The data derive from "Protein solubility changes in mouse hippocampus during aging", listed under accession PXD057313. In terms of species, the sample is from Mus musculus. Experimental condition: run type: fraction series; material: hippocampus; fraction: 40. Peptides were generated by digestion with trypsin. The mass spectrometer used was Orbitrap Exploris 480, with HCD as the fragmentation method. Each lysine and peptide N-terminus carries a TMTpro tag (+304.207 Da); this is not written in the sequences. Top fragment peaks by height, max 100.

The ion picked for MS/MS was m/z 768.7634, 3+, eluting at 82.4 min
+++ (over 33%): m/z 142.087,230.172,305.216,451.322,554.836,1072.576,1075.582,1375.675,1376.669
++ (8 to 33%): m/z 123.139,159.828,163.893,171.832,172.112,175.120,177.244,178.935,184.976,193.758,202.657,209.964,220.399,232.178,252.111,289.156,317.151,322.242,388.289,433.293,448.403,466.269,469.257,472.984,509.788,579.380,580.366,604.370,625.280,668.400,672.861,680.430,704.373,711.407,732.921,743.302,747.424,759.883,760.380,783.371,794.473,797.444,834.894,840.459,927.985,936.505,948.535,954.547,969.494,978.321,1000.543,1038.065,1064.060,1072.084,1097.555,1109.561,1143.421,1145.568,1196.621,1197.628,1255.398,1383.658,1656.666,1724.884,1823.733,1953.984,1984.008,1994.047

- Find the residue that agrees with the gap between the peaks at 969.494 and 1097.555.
  Observed 128.061, residue mass 128.059, matched to glutamine (Q).

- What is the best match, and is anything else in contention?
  {"KQQDVQEEMEK": 0.99}

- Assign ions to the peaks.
  451.322 [y1]; 580.366 [y2]; 711.407 [y3]; 969.494 [y5]; 1097.555 [y6]; 1196.621 [y7]; 433.293 [b2++]; 554.836 [b4++]; 604.370 [b5++]; 668.400 [b6++]; 732.921 [b7++]; 797.444 [b8++]; 305.216 [cleaved tag]; 1197.628 [y7 isotope]

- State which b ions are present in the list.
  b2, b4, b5, b6, b7 and b8.

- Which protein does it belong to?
  Tetratricopeptide repeat protein 5 (Ttc5, Q99LG4), residues 42 to 52.

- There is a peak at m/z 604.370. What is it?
  It is b5++ at m/z 604.370: the first 5 residues (KQQDV), charge 2+.